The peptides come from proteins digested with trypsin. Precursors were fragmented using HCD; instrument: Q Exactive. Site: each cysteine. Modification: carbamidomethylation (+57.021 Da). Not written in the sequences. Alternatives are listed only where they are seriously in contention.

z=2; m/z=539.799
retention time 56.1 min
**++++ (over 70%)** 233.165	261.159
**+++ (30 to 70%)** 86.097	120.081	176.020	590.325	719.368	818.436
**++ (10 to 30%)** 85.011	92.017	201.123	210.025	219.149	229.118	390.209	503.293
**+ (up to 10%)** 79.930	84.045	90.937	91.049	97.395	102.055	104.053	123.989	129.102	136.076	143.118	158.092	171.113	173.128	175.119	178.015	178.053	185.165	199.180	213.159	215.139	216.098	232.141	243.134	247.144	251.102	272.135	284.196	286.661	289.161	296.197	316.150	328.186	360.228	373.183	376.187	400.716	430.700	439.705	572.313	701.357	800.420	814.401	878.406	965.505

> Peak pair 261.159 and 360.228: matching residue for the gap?
Taking the difference yields 99.069, in agreement with valine (V), residue mass 99.068.

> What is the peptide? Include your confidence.
- LFVESLTGGR: 0.99

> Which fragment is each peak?
- 233.165: a2+
- 261.159: b2+
- 818.436: y8+
- 86.097: L/I immonium
- 120.081: F immonium
- 719.368: y7+
- 590.325: y6+
- 390.209: y4+
- 229.118: VE internal
- 219.149: FV-CO internal
- 201.123: SL internal
- 503.293: y5+
- 289.161: y3+
- 701.357: y7-H2O+
- 965.505: y9+
- 360.228: b3+
- 175.119: y1+
- 247.144: FV internal
- 102.055: E immonium
- 376.187: FVE internal
- 173.128: SL-CO internal
- 84.045: E-H2O immonium
- 800.420: y8-H2O+
- 232.141: y2+
- 373.183: y4-NH3+
- 572.313: y6-H2O+
- 272.135: y3-NH3+
- 316.150: VES internal
- 286.661: y6-H2O++
- 215.139: LT internal
- 400.716: y8-H2O++
- 158.092: y1-NH3+
- 216.098: TGG internal

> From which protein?
VWFA domain-containing protein (PLOB_00043972, A0ABN8PIT9), residues 179 to 188.

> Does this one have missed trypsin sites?
No site was missed.